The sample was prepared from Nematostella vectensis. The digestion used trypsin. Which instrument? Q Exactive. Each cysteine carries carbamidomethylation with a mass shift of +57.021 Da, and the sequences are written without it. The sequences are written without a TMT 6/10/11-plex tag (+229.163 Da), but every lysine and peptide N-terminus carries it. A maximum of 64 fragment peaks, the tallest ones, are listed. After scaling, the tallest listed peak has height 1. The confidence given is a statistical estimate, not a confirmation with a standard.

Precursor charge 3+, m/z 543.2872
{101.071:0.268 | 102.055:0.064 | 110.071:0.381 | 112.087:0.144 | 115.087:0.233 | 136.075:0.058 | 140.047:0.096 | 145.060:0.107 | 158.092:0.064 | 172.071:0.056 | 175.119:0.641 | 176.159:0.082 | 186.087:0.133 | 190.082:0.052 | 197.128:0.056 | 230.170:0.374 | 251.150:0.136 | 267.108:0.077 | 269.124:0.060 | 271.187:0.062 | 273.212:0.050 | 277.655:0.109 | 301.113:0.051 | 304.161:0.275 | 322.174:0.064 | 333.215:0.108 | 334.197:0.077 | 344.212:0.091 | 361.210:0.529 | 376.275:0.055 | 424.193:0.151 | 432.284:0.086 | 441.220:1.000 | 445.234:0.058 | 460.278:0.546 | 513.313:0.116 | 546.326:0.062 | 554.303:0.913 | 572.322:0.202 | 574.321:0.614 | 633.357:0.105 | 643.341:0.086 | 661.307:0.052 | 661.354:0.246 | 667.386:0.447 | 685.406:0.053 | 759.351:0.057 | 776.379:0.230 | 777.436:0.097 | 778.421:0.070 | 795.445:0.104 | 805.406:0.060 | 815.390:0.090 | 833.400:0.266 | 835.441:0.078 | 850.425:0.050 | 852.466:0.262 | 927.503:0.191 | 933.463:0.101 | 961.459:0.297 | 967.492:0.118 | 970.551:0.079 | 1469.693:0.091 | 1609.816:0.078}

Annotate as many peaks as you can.
Q immonium	101.071
E immonium	102.055
H immonium	110.071
R-NH3 immonium	112.087
y1-NH3	158.092
y1	175.119
GQ internal	186.087
tag ion	230.170
LH internal	251.150
HE internal	267.108
y4++	277.655
N[+0.9840]GQ internal	301.113
y2	304.161
a1	333.215
y5++	334.197
b1	361.210
y3-NH3	424.193
a2	432.284
y3	441.220
b2	460.278
a3	546.326
y4	554.303
b3	574.321
a4	633.357
b4-H2O	643.341
b4	661.354
y5	667.386
b5-NH3	759.351
b5	776.379
y6-H2O	777.436
y6-NH3	778.421
y6	795.445
a6	805.406
b6-H2O	815.390
b6	833.400
y7-NH3	835.441
y7	852.466
a7	933.463
b7	961.459
y8	967.492

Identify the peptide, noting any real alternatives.
1. MVNSN[+0.9840]GQILHER - confident, 99%

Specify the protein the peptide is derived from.
LIM domain-containing protein (NEMVEDRAFT_v1g160257, A7RLT9), residues 34 to 45.

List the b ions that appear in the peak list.
b1, b2, b3, b4, b5, b6 and b7.

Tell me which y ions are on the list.
y1, y2, y3, y4, y5, y6, y7 and y8.